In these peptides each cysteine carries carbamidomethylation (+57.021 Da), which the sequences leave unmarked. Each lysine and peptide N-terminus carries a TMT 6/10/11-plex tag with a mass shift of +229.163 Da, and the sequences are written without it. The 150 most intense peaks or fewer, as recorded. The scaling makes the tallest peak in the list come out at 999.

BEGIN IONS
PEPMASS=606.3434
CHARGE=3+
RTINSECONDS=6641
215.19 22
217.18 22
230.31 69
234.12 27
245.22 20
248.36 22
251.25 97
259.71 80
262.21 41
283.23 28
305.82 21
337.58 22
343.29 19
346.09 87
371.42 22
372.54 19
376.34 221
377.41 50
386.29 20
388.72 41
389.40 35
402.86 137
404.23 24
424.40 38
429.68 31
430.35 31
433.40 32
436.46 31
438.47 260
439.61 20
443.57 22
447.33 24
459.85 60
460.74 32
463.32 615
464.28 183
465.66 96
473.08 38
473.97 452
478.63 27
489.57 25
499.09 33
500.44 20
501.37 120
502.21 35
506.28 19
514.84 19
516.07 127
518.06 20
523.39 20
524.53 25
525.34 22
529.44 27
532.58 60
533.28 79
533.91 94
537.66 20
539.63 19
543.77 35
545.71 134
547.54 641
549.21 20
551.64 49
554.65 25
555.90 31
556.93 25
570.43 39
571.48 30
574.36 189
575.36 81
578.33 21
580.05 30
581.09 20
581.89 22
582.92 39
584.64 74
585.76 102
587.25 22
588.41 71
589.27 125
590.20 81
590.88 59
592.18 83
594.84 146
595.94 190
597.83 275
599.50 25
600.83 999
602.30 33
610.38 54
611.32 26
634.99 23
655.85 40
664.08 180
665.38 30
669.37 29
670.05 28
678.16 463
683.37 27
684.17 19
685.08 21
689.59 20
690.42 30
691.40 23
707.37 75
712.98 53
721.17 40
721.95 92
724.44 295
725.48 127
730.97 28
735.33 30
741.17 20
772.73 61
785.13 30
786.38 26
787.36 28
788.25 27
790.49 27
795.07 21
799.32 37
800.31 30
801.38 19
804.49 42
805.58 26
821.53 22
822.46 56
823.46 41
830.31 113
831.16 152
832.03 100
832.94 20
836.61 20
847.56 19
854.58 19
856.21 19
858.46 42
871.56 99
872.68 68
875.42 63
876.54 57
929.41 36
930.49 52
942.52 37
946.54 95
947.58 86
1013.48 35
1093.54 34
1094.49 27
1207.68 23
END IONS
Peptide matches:
1. RDW[Trp->Kynurenin]IAAFNFSK [85%]
2. anything else [15%]
Theoretical neutral mass: 1816.0037 Da
Precursor error: +2.5 ppm
Explained intensity: 38%
Bonds covered: 9 of 10
Source protein: Coronin (PAPYR_8225, A0ABQ8UB24)
Neutral mass: 1816.008 Da
Order not fixed by the main ion series: W3-I4
Ions assigned:
376.34,y1+
463.32,y2+
610.38,y3+
724.44,y4+
871.56,y5+
942.52,y6+
386.29,b1+
501.37,b2+
251.25,b2++
804.49,b4+
402.86,b4++
438.47,b5++
946.54,b6+
473.97,b6++
547.54,b7++
1207.68,b8+
678.16,b9++
377.41,y1+ iso1
464.28,y2+ iso1
502.21,b2+ iso1
611.32,y3+ iso1
725.48,y4+ iso1
805.58,b4+ iso1
872.68,y5+ iso1

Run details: The sample was taken from Paratrimastix pyriformis. Sample details: material: cells; tmt channels: differential centrifugation subcellular fractions (LOPIT). Digestion: trypsin. For these measurements the instrument was Orbitrap Fusion and fragmentation was done by CID. Fragments were measured at unit resolution, so match them within 0.5 m/z.